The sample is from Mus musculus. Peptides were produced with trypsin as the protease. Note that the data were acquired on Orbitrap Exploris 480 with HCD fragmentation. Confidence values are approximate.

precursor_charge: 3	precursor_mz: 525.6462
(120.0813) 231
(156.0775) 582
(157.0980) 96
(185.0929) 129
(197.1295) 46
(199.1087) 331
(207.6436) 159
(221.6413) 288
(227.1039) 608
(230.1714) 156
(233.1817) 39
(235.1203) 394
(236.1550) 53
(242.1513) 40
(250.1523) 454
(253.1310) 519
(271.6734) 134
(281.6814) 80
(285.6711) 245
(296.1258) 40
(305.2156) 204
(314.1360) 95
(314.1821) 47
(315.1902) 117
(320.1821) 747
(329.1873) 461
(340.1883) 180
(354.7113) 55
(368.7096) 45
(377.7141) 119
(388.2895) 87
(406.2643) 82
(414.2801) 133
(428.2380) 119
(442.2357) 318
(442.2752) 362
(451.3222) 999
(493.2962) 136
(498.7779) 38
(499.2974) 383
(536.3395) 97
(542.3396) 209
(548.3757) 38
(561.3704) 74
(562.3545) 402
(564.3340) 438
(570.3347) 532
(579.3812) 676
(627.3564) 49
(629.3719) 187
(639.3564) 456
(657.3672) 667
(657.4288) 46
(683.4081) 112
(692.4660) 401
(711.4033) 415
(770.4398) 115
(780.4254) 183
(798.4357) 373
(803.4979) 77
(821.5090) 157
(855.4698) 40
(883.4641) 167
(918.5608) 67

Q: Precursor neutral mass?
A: 1573.917 Da [(m/z − 1.00728) × 3].

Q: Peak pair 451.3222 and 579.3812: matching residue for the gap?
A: Observed 128.0590, residue mass 128.0586, matched to glutamine (Q).

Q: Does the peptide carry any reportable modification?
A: Yes, this peptide has a TMTpro tag on the N-terminus and a TMTpro tag on K9.

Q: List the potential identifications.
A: (tmtpro)-HGASPELQK(tmtpro) [99%]

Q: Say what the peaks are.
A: 157.0980 is int(SP-CO) | 185.0929 is int(SP) | 199.1087 is int(PE-CO) | 221.6413 is b(1)++ | 227.1039 is int(PE) | 242.1513 is int(LQ) | 250.1523 is b(2)++ | 281.6814 is y(2)-NH3++ | 285.6711 is b(3)++ | 296.1258 is int(SPE-H2O) | 305.2156 is cleaved tag | 314.1360 is int(SPE) | 320.1821 is b(4)-H2O++ | 329.1873 is b(4)++ | 340.1883 is int(PEL) | 368.7096 is b(5)-H2O++ | 377.7141 is b(5)++ | 414.2801 is a(1) | 442.2357 is b(6)++ | 442.2752 is b(1) | 451.3222 is y(1) | 498.7779 is b(7)++ | 499.2974 is b(2) | 542.3396 is a(3) | 561.3704 is y(2)-H2O | 562.3545 is y(2)-NH3 | 570.3347 is b(3) | 579.3812 is y(2) | 629.3719 is a(4) | 639.3564 is b(4)-H2O | 657.3672 is b(4) | 692.4660 is y(3) | 803.4979 is y(4)-H2O | 821.5090 is y(4) | 855.4698 is a(6) | 883.4641 is b(6) | 918.5608 is y(5)

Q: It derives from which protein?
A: Peroxisomal membrane protein 11B (Pex11b, Q9Z210), residues 35 to 43 (shared; other genes: 1).

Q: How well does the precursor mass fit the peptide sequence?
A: By calculation the m/z is 525.6431, which means an error of +6.0 ppm.

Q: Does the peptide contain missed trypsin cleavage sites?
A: Count: 0.

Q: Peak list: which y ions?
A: y1, y2, y3, y4 and y5.